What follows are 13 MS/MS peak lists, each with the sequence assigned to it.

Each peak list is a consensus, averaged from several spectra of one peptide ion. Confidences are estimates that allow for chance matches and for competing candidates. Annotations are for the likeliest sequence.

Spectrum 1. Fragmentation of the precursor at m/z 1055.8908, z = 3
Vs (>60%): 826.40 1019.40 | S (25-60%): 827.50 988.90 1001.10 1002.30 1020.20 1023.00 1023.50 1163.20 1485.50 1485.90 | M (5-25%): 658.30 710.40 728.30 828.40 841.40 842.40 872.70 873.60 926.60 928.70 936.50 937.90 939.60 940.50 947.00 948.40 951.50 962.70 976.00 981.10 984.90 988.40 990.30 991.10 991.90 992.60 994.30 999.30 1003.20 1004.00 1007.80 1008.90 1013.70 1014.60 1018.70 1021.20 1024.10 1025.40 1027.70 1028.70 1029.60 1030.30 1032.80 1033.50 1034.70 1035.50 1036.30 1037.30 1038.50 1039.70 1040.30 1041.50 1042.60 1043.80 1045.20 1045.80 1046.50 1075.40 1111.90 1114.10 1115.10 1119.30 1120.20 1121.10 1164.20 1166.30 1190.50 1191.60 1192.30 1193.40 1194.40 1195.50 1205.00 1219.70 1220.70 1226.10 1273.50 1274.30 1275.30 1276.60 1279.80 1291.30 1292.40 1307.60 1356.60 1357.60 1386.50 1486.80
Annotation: y6 at 658.30, y8 +PA at 826.40, y9 +L at 939.60, y18(2+) at 937.90, y19(2+) +T at 988.90, y22(2+) +SFD at 1163.20, y25(2+) +YLL at 1357.60, y26(2+) +G at 1386.50, y28(2+) +PT at 1485.50, y29(3+) +P at 1023.00, b7 at 728.30, b8 +L at 841.40, b10 +SF at 1075.40, b11 +D at 1190.50, b18(2+) at 936.50, b19(2+) +E at 1001.10, b21(2+) +IL at 1114.10, b7-18 at 710.40, y8 M+1 at 827.50, b8 M+1 at 842.40, y9 M+1 at 940.50, b11 M+1 at 1191.60
Peptide candidates:
#1 VPPTGYLLSFDTPGGQIQEILLPAGTTSHR (prob. 0.90)
Explained intensity: 34%
Bonds covered: 14 of 29
Stretches of unproven order: P3-T4, Y6-L7, S9-F10, P13-Q18, P23-A24, G25-R30

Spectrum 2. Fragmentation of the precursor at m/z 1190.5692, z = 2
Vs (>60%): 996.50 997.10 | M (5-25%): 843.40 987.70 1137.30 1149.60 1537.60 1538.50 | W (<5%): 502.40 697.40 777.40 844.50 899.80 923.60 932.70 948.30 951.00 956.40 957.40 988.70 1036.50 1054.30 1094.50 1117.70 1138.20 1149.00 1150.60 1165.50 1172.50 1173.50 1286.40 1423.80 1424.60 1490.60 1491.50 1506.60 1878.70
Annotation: y4 at 502.40, y7 +PED at 843.40, y8 +I at 956.40, y12 at 1423.80, b9 at 1094.50, b10 +A at 1165.50, b12 +C(+57.02)V at 1424.60, b13 +I at 1537.60, b19(2+) at 1117.70, y17(2+) or b17(2+) at 996.50, b13 M+1 at 1538.50
Peptide candidates:
#1 WSDPPTC(+57.02)LHAC(+57.02)VIPEDILEK (prob. 0.99)
Explained intensity: 48%
Bonds covered: 7 of 19
Stretches of unproven order: W1-L8, C11-V12, P14-D16, I17-E19

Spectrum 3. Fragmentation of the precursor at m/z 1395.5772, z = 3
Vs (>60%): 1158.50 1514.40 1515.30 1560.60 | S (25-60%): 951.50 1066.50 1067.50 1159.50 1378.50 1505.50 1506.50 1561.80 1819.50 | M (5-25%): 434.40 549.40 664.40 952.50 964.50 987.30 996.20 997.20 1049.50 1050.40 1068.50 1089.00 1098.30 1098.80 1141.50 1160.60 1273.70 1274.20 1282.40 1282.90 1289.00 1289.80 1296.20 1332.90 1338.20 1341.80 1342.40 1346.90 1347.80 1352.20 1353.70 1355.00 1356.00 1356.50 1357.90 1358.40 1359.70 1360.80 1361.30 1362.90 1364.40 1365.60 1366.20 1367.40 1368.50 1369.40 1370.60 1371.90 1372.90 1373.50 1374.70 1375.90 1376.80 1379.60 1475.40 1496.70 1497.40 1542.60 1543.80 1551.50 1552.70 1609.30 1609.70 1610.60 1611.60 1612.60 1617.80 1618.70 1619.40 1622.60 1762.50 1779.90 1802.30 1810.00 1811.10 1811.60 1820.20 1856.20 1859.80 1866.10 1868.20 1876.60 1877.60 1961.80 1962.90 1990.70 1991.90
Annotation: y3 +VC(+57.02)R at 434.40, y4 +D at 549.40, y5 +D at 664.40, y7 +WN at 964.50, y9 +GH at 1158.50, y11 +TD at 1374.70, y13 +FT at 1622.60, y16 +C(+57.02)AH at 1990.70, y16(2+) at 996.20, y23(2+) at 1289.00, y27(2+) at 1560.60, y28(2+) +D at 1617.80, y35(3+) at 1357.90, b8 at 951.50, b9 +D at 1066.50, b13 at 1609.70, b15 +GL at 1779.90, b20(2+) at 1098.30, b23(2+) +C(+57.02)AH at 1282.40, b24(2+) +F at 1356.00, b27(2+) +TTD at 1514.40, b28(2+) +G at 1542.60, b33(2+) at 1876.60, y9-17 at 1141.50, b9-17 at 1049.50, b20-18(2+) at 1089.00, b32-18(2+) at 1810.00, b8 M+1 at 952.50, b9-17 M+1 at 1050.40, b9 M+1 at 1067.50, y9 M+1 at 1159.50, b13 M+1 at 1610.60
Peptide candidates:
#1 NWRPGQPDDWYGHGLGGGEDC(+57.02)AHFTTDGHWNDDVC(+57.02)R (prob. 0.90)
Explained intensity: 45%
Bonds covered: 15 of 35
Organism: Rattus norvegicus
Stretches of unproven order: W2-D8, W10-H13, G14-L15, G16-D20, C21-H23, T26-D27, W30-N31, V34-R36

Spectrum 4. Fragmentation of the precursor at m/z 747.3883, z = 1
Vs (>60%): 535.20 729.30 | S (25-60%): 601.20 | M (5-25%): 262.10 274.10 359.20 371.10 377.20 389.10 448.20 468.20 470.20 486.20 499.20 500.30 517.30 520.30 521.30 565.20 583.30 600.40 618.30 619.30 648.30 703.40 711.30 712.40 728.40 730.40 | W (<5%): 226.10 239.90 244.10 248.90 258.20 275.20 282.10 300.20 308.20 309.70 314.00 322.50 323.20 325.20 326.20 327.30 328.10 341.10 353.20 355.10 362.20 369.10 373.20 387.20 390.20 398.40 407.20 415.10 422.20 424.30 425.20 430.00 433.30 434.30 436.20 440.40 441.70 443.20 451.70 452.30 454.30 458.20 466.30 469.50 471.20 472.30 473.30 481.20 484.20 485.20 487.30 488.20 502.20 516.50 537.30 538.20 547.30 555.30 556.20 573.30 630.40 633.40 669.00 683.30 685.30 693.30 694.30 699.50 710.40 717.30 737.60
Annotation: y2 +DK at 262.10, y3 +D at 377.20, y4 +A at 448.20, y5 +S at 535.20, y6 +L at 648.30, b5 at 486.20, b6 +D at 601.20, b5-18 at 468.20, b6-18 at 583.30, p-18 at 729.30, b5 M+1 at 487.30
Peptide candidates:
#1 VLSADDK (prob. 0.99)
Explained intensity: 47%
Bonds covered: 6 of 6
Organism: Rattus norvegicus
Stretches of unproven order: none

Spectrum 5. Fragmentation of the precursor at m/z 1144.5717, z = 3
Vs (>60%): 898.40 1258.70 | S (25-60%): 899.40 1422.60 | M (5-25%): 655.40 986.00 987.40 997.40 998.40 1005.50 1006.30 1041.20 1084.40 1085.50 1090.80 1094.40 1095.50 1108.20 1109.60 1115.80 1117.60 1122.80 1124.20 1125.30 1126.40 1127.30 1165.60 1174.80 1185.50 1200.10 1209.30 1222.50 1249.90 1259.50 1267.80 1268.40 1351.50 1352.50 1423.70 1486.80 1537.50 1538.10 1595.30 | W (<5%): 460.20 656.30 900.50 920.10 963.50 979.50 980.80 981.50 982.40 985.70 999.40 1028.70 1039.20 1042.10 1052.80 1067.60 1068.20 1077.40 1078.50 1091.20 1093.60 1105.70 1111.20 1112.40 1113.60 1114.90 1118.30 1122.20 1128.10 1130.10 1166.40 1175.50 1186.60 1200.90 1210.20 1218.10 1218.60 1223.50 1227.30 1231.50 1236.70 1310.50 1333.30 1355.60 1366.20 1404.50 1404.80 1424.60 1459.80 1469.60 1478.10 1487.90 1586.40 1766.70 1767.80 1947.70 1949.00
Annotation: y8 at 898.40, y9 +V at 997.40, y10 +S at 1084.40, y11 +T at 1185.50, y13 +GL at 1355.60, y18(2+) at 1005.50, y19(2+) +A at 1041.20, y24(2+) at 1333.30, y27(2+) +PPL at 1486.80, b4 at 460.20, b10 at 1094.40, b11 +Q at 1222.50, b12 +E at 1351.50, b13 +A at 1422.60, b20(2+) at 1124.20, b21(2+) +T at 1174.80, b23(2+) +SV at 1267.80, b28(2+) at 1538.10, b23-18(2+) at 1258.70, y8 M+1 at 899.40, y9 M+1 at 998.40, y10 M+1 at 1085.50, b10 M+1 at 1095.50, y11 M+1 at 1186.60, b11 M+1 at 1223.50, b12 M+1 at 1352.50, b13 M+1 at 1423.70
Peptide candidates:
#1 SGWEPPLDVLQEAPWEIEGLTSVPSDQLNPK (prob. 0.90)
Explained intensity: 56%
Bonds covered: 12 of 30
Stretches of unproven order: S1-E4, P5-L7, D8-L10, P14-E18, G19-L20, P24-L28, N29-K31

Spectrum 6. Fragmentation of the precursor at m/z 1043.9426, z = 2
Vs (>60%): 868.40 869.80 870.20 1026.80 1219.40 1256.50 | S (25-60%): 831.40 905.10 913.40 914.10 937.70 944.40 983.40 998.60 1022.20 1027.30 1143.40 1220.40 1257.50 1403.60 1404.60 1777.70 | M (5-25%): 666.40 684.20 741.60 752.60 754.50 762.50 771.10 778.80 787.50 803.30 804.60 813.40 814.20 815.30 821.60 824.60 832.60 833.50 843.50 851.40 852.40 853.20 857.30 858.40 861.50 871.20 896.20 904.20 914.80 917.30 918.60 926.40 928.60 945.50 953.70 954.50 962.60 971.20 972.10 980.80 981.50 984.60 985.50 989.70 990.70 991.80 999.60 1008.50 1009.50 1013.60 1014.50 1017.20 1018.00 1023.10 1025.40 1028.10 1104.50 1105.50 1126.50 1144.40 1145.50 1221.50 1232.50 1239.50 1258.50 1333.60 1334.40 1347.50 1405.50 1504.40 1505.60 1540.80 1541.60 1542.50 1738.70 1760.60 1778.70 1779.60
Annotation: y7 at 868.40, y8 +D at 983.40, y9 +C(+57.02) at 1143.40, y10 +L at 1256.50, y11 +F at 1403.60, y14 +PTH at 1738.70, y14(2+) at 869.80, y15(2+) +S at 913.40, b6 at 684.20, b7 +F at 831.40, b8 +L at 944.40, b9 +C(+57.02) at 1104.50, b10 +D at 1219.40, b11 +N at 1333.60, b15 at 1777.70, y10-17 at 1239.50, b7-18 at 813.40, b8-18 at 926.40, b15-17 at 1760.60, a7 at 803.30, b7 M+1 at 832.60, b8 M+1 at 945.50, y8 M+1 at 984.60, b9 M+1 at 1105.50, y9 M+1 at 1144.40, b10 M+1 at 1220.40, y10 M+1 at 1257.50, b11 M+1 at 1334.40, y11 M+1 at 1404.60, b15 M+1 at 1778.70
Peptide candidates:
#1 TC(+57.02)SPTHFLC(+57.02)DNGNC(+57.02)IYK (prob. 0.99)
Explained intensity: 46%
Bonds covered: 9 of 16
Organism: Rattus norvegicus
Stretches of unproven order: T1-C2, P4-H6, G12-I15, Y16-K17

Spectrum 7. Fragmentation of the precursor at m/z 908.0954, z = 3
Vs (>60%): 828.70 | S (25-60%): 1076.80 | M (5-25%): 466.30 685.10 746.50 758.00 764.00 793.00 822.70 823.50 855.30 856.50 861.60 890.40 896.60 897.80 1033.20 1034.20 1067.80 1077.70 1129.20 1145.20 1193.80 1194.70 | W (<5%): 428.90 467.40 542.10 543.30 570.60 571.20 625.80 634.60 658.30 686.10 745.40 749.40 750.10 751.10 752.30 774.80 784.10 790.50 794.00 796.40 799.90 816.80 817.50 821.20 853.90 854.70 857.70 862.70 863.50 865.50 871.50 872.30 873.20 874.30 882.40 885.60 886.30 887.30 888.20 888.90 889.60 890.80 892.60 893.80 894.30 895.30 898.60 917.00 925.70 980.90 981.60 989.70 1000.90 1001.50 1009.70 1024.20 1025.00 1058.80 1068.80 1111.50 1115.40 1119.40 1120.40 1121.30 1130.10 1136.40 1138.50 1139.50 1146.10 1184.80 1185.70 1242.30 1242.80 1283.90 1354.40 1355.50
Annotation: y4 at 466.30, y7 +FSR at 856.50, y12(2+) at 685.10, y13(2+) +E at 749.40, y15(2+) +HS at 861.60, y17(2+) +QQ at 989.70, y18(2+) +S at 1033.20, y19(2+) +S at 1076.80, y20(2+) +H at 1145.20, y20(3+) at 764.00, y21(2+) +P at 1193.80, y22(2+) +P at 1242.30, y22(3+) at 828.70, b5 at 571.20, b6 +S at 658.30, b20(2+) at 1129.20, y4 M+1 at 467.40
Peptide candidates:
#1 Q(-17.03)QPPHSSQQHSETQGPEFSRPPPR (prob. 0.99)
Explained intensity: 45%
Bonds covered: 11 of 23
Organism: Rattus norvegicus
Stretches of unproven order: Q1-Q2, H10-S11, T13-E17, F18-R20, P21-R24

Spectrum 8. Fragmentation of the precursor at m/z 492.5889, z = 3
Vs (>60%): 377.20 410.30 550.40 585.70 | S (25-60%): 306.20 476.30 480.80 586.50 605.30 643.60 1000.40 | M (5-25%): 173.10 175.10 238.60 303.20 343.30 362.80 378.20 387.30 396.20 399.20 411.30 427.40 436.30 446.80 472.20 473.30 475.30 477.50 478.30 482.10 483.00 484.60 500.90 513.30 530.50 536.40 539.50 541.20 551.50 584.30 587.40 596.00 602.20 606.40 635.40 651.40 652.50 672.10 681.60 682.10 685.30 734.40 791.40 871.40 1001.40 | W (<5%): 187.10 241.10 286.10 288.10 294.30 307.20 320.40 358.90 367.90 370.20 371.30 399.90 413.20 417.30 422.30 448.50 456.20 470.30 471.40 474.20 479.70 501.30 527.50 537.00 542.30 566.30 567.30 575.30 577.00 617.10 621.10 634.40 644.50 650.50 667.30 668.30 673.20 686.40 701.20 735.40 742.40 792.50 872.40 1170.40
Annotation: y1 +R at 175.10, y2 +M at 306.20, y3 +A at 377.20, y4 +V at 476.30, y5 +E at 605.30, y6 +E at 734.40, y7 +G at 791.40, y7(2+) at 396.20, y8(2+) +T at 446.80, y9(2+) +A at 482.10, y10(2+) +N at 539.50, y12(2+) +LI at 652.50, b2 +TA at 173.10, b3 +L at 286.10, b4 +I at 399.20, b5 +N at 513.30, b6 +A at 584.30, b7 +T at 685.30, b7(2+) at 343.30, b8 +G at 742.40, b9 +E at 871.40, b9(2+) at 436.30, b10 +E at 1000.40, b11(2+) +V at 550.40, b12(2+) +A at 585.70, b13(2+) +M at 651.40, y2-18 at 288.10, b6-18 at 566.30, b6-17 at 567.30, b8-18(2+) at 362.80, y3 M+1 at 378.20, y5 M+1 at 606.40, b7 M+1 at 686.40, y6 M+1 at 735.40, y7 M+1 at 792.50, b9 M+1 at 872.40, b10 M+1 at 1001.40
Peptide candidates:
#1 TALINATGEEVAMR (prob. 0.99)
Explained intensity: 58%
Bonds covered: 12 of 13
Organism: Rattus norvegicus
Stretches of unproven order: T1-A2

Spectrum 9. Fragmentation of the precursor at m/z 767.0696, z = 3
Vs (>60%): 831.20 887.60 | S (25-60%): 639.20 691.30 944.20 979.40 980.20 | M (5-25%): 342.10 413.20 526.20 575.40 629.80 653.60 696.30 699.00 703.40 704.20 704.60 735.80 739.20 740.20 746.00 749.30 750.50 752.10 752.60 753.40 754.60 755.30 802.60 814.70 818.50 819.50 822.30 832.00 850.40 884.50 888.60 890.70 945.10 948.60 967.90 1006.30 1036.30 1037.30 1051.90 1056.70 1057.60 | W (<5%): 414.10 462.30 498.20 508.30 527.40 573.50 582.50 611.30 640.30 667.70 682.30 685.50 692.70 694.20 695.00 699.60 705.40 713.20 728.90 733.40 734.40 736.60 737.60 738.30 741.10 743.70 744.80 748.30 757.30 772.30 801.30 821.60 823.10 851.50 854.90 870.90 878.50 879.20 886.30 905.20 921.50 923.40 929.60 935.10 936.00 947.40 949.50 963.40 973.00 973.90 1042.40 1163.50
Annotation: y6 at 752.10, y8 +NL at 979.40, y15(2+) at 887.60, y16(2+) +L at 944.20, b3 +WPE at 413.20, b4 +L at 526.20, b5 +L at 639.20, b8 +PQG at 921.50, b16(2+) at 948.60, y14(2+) or b14(2+) at 831.20, b3 M+1 at 414.10, b5 M+1 at 640.30
Peptide candidates:
#1 WPELLPQGNERNLNYAKTR (prob. 0.99)
Explained intensity: 38%
Bonds covered: 7 of 18
Organism: Rattus norvegicus
Stretches of unproven order: W1-E3, P6-G8, N9-R11, N12-L13, N14-A16, K17-R19

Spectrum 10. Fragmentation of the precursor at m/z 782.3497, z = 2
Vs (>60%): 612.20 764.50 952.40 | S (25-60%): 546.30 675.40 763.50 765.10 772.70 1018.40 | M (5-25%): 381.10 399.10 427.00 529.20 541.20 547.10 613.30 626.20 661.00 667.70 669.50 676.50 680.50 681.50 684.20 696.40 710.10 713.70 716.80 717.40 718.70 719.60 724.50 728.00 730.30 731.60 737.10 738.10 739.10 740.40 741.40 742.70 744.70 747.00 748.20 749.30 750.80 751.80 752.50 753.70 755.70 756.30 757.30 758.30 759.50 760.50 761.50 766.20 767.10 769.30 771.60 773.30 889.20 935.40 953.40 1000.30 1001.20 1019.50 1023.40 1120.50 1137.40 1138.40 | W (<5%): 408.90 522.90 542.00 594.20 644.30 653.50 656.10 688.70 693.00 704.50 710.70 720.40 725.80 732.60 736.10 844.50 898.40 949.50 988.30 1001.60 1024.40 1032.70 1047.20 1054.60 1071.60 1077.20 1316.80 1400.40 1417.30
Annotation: y5 at 546.30, y6 +E at 675.40, y8 +YN at 952.40, y9 +A at 1023.40, y10 +N at 1137.40, y12(2+) +SI at 669.50, b4 at 427.00, b5 +N at 541.20, b6 +A at 612.20, b8 +YN at 889.20, b9 +E at 1018.40, y5-17 at 529.20, y8-17 at 935.40, y10-17 at 1120.50, b6-18 at 594.20, b7-18 at 757.30, b7-17 at 758.30, b9-18 at 1000.30, a4 at 399.10, p-18(2+) at 773.30, b6 M+1 at 613.30, y6 M+1 at 676.50, y8 M+1 at 953.40, b9 M+1 at 1019.50, y9 M+1 at 1024.40, y10 M+1 at 1138.40
Peptide candidates:
#1 Q(-17.03)DSINAYNEPNSTK (prob. 0.99)
Explained intensity: 45%
Bonds covered: 6 of 13
Stretches of unproven order: Q1-D2, S3-I4, Y7-N8, P10-K14

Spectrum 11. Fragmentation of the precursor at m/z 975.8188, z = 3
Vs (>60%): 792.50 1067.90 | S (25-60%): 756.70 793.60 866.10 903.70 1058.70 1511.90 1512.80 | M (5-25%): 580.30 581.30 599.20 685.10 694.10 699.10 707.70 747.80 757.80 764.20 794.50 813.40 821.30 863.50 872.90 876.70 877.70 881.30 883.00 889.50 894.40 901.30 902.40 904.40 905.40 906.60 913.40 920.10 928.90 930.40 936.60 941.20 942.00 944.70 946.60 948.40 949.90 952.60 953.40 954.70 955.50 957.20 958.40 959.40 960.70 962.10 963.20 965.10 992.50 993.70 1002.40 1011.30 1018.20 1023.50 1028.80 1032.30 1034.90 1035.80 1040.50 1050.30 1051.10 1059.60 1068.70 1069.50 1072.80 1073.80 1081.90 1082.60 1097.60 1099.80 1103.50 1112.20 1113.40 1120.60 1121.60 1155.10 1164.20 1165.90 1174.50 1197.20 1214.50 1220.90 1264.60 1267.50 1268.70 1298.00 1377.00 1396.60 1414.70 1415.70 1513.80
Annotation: y4 at 580.30, y6 +PD at 792.50, y7 +L at 905.40, y8 +S at 992.50, y9 +Q at 1120.60, y10 +F at 1267.50, y17(2+) at 1032.30, y18(2+) +V at 1081.90, b6 at 764.20, b7 +V at 863.50, b10 +HTI at 1214.50, b15(2+) at 903.70, b17(2+) +QS at 1011.30, b18(2+) +L at 1067.90, y12(2+) or b13(2+) at 756.70, y11 or b12 at 1414.70, y12 or b13 at 1511.90, y6 M+1 at 793.60, y7 M+1 at 906.60, y10 M+1 at 1268.70
Peptide candidates:
#1 YDKNQDVHTISLPFFQSLPDYLER (prob. 0.99)
Explained intensity: 34%
Bonds covered: 9 of 23
Organism: Rattus norvegicus
Stretches of unproven order: Y1-D6, H8-I10, S11-F14, P19-D20, Y21-R24

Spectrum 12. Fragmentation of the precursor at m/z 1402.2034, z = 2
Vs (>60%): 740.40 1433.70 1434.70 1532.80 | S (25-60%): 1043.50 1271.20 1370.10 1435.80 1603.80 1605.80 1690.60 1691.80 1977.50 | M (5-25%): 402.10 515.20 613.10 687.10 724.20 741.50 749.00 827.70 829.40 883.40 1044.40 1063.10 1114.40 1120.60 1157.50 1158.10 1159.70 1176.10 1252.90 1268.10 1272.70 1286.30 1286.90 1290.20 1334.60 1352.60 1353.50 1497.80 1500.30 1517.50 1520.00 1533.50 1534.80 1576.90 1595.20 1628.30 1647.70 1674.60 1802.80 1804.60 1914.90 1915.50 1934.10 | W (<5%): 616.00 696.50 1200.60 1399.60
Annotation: y4 at 402.10, y5 +I at 515.20, y8 +PGA at 740.40, y9 +S at 827.70, y11 +SE at 1043.50, y12 +N at 1157.50, y13 +E at 1286.30, y14 +F at 1433.70, y15 +V at 1532.80, y16 +A at 1603.80, y17 +S at 1690.60, b12 at 1200.60, y19-17 at 1914.90, b14-18 at 1352.60, y8 M+1 at 741.50, y11 M+1 at 1044.40, y14 M+1 at 1434.70
Peptide candidates:
#1 TEAVSPTVSQLSAVFENSESPGAITPGK (prob. 0.90)
Explained intensity: 47%
Bonds covered: 11 of 27
Organism: Rattus norvegicus
Stretches of unproven order: T1-L11, S18-E19, P21-A23, T25-K28

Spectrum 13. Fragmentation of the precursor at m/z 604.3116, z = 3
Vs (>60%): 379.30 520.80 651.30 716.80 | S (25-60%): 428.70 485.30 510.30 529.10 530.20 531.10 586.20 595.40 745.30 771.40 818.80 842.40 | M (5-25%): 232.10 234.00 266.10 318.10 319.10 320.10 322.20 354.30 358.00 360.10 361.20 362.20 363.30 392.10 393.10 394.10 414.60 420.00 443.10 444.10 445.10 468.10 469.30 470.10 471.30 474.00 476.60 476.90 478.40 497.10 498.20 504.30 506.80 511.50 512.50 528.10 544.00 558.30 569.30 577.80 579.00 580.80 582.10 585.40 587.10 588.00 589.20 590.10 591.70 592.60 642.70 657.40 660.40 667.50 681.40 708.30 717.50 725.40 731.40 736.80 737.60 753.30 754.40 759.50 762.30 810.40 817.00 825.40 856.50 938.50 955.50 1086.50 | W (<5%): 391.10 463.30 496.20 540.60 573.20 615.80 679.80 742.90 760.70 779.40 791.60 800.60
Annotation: y2 +FR at 322.20, y3 +G at 379.30, y4 +M at 510.30, y5 +F at 657.40, y6 +N at 771.40, y7 +A at 842.40, y8 +I at 955.50, y8(2+) at 478.40, y9 +M at 1086.50, y9(2+) at 544.00, b7 at 725.40, b7(2+) at 363.30, b8 +M at 856.50, b8(2+) at 428.70, b9(2+) +I at 485.30, b10(2+) +A at 520.80, b11(2+) +N at 577.80, b12(2+) +F at 651.30, b13(2+) +M at 716.80, b14(2+) +G at 745.30, b15(2+) +F at 818.80, y6-17 at 754.40, y7-17 at 825.40, b15-17(2+) or b15-18(2+) at 810.40
Peptide candidates:
#1 QRAAQVAMIANFMGFR (prob. 0.99)
Explained intensity: 49%
Bonds covered: 9 of 15
Organism: Rattus norvegicus
Stretches of unproven order: Q1-A7

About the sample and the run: This one is from Rattus norvegicus. Acquired with CID fragmentation. The fragment scans are low resolution (about ±0.5 m/z).